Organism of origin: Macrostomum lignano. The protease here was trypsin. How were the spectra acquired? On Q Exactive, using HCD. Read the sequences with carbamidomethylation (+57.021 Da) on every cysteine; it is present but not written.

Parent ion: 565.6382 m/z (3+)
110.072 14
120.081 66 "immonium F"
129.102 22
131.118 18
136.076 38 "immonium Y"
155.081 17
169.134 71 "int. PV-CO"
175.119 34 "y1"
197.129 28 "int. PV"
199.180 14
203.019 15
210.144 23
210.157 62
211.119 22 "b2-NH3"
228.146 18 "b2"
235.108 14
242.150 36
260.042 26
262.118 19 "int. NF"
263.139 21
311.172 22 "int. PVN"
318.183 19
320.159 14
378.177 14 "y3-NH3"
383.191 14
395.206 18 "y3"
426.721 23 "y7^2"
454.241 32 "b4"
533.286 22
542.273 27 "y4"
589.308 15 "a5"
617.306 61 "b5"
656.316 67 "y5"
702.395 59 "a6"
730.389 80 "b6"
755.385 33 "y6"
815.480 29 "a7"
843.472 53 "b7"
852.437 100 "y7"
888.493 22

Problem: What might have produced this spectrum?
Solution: ARPEYLLPVNFYGR
Confidence: 0.99

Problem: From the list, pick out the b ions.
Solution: b2, b4, b5, b6 and b7.